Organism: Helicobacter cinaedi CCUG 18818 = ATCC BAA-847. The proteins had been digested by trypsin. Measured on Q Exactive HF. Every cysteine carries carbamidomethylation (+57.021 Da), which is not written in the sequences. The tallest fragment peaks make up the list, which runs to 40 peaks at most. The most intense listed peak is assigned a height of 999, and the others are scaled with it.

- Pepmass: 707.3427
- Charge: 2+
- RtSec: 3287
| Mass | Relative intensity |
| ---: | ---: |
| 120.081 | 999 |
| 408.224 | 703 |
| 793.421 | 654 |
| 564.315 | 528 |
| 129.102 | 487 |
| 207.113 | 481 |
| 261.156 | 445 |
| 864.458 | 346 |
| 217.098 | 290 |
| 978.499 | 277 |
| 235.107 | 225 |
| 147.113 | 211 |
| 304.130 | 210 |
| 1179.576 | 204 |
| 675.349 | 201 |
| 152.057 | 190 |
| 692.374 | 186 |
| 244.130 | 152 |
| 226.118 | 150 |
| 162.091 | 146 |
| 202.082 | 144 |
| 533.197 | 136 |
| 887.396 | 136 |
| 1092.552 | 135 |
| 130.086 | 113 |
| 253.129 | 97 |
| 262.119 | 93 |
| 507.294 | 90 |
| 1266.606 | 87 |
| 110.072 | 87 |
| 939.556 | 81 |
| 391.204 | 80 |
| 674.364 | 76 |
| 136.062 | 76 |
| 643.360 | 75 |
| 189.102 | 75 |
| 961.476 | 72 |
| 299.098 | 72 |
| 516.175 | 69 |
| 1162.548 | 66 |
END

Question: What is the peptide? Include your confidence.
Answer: FSSNNATQGVFNK
Posterior probability: 0.99
Not ruled out: -

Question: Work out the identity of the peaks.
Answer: 120.081 is Imm-F, 129.102 is y1-H2O, 130.086 is y1-NH3, 147.113 is y1, 202.082 is internal SN, 207.113 is a2, 217.098 is b2-H2O, 235.107 is b2, 244.130 is y2-NH3, 261.156 is y2, 262.119 is internal FN, 304.130 is b3-H2O, 408.224 is y3, 507.294 is y4, 533.197 is b5-NH3, 564.315 is y5, 675.349 is y6-NH3, 692.374 is y6, 793.421 is y7, 864.458 is y8, 961.476 is y9-NH3, 978.499 is y9, 1092.552 is y10, 1162.548 is y11-NH3, 1179.576 is y11, 1266.606 is y12